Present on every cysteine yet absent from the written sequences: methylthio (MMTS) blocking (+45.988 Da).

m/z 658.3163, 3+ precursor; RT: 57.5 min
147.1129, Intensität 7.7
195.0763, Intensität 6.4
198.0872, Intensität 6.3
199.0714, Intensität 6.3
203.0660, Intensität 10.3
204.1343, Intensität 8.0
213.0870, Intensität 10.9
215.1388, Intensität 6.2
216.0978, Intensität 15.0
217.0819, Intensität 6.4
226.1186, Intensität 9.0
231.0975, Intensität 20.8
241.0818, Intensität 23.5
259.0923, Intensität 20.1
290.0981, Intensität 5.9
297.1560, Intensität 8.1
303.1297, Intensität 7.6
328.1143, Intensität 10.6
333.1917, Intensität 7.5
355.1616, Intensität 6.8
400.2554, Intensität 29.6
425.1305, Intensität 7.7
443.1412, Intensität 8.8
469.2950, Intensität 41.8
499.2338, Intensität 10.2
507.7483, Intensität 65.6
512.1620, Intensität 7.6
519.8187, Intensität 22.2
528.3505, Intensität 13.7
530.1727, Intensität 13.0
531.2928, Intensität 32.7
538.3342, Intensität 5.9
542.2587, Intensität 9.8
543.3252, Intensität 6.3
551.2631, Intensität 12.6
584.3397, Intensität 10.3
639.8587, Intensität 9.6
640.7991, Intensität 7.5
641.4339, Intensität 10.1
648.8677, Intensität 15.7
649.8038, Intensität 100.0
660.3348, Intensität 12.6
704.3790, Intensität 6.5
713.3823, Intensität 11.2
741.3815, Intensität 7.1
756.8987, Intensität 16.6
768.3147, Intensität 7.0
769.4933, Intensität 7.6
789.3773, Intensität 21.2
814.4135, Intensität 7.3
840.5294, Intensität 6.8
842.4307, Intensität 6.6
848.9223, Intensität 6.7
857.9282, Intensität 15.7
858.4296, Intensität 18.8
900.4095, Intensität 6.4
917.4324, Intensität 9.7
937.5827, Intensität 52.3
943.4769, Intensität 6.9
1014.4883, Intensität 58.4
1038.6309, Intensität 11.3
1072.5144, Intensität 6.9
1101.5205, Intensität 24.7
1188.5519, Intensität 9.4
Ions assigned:
- y1, 147.1129
- ES-18 internal, 199.0714
- SD internal, 203.0660
- y2, 204.1343
- ES internal, 217.0819
- a2, 231.0975
- b2-18, 241.0818
- b2, 259.0923
- SDS internal, 290.0981
- PAQ internal, 297.1560
- b3-18, 328.1143
- y4, 400.2554
- b4-18, 443.1412
- y9^2, 469.2950
- y10^2, 519.8187
- y5, 528.3505
- b5-18, 530.1727
- PAQIK internal, 538.3342
- y11^2, 584.3397
- y12-18^2, 639.8587
- y6, 641.4339
- y12^2, 648.8677
- y13-18^2, 704.3790
- y13^2, 713.3823
- y14^2, 756.8987
- y7, 769.4933
- y15^2, 814.4135
- y8, 840.5294
- y16-18^2, 848.9223
- y16^2, 857.9282
- y16^2+i, 858.4296
- y9, 937.5827
- y10, 1038.6309
Peptide: EESDSEEETPAQIKPVGK (prob. 0.99)
Modifications: none | Molecular formula: C82H133N21O35 | Calculated mass: 1971.9273 Da | Explained intensity: 48% | Cleavages seen: 15 of 17 | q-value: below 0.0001 | Protein match: Treacle protein (Tcof1, O08784) | Protein positions: 763-780 | Protein's organism: Mus musculus | Order not shown by the fragments: P15-V16
Likely interfering peptide: QSSPQEEPTWK (2+), giving b2 216.0978, b3 303.1297, y2 333.1917, y4 531.2928, y5 660.3348, y6 789.3773, y7 917.4324, y8 1014.4883, y9 1101.5205, y10 1188.5519

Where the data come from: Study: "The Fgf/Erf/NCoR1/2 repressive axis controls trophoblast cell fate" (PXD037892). organism=Mus musculus. Anti-FLAG M2 co-immunoprecipitation from nuclear extracts of Tbl1x-3xFlag trophoblast stem cells; on-bead trypsin/LysC digestion; nano RSLC coupled to Orbitrap Fusion Lumos or Q Exactive HF. Sample conditions: strain: TSGFP trophoblast stem cell line; material: trophoblast stem cells; genotype: Tbl1x-3xFlag overexpression; treatment: PD0325901; dose: 3 µM; extract: anti-FLAG co-immunoprecipitation of nuclear extract, on-bead digest; method: Orbitrap Fusion Lumos. Proteins were cut into peptides with trypsin. Fragmentation by HCD.